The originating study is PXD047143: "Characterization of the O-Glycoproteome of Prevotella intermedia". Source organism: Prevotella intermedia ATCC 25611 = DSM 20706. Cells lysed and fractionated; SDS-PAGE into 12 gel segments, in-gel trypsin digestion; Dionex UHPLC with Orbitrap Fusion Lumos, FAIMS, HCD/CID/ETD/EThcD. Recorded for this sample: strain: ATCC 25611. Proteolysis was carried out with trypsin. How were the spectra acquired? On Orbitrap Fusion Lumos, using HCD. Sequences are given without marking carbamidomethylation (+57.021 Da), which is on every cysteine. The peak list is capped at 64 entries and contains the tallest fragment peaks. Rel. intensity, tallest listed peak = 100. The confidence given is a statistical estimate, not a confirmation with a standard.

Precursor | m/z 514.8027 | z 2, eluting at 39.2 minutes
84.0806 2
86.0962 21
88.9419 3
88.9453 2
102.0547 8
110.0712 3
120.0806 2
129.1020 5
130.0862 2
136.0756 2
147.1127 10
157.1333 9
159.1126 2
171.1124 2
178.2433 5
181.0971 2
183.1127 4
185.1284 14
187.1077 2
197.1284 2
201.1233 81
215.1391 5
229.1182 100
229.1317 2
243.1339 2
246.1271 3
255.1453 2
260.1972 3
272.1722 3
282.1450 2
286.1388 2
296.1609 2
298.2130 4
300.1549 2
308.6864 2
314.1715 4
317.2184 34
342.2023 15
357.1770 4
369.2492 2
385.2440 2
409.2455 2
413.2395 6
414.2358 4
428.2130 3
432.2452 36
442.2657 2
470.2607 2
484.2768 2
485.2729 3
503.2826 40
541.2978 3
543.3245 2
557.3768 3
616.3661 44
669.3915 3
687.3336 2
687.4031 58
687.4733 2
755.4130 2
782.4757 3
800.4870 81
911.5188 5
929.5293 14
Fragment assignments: 147.1127 y1 +K; 260.1972 y2 +L; 317.2184 y3 +G; 432.2452 y4 +N[Deamidated]; 503.2826 y5 +A; 616.3661 y6 +L; 308.6864 y6²⁺; 687.4031 y7 +A; 800.4870 y8 +L; 929.5293 y9 +E; 229.1182 b2 +VE; 342.2023 b3 +L; 413.2395 b4 +A; 129.1020 y1-H2O; 130.0862 y1-NH3; 414.2358 y4-H2O; 911.5188 y9-H2O; 201.1233 a2; 385.2440 a4; 157.1333 internal LA-CO; 171.1124 internal GL; 185.1284 internal LA; 215.1391 internal EL-CO; 243.1339 internal EL; 286.1388 internal N[Deamidated]GL; 296.1609 internal ELA-H2O; 298.2130 internal LAL; 300.1549 internal LAN[Deamidated]; 314.1715 internal ELA; 357.1770 internal LAN[Deamidated]G; 369.2492 internal LALA; 84.0806 imm K-NH3; 86.0962 imm L/I; 102.0547 imm E
Candidates: {"VELALAN[Deamidated]GLK": "secure, 99%"}
PTMs: deamidation on N7
Molecular formula: C46H81N11O15
Backbone bonds with an ion: 9 of 9
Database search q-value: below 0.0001
From protein: Triosephosphate isomerase (tpiA, A0A2M8TS90)
Location: 567-576
Residues the ladder does not order: none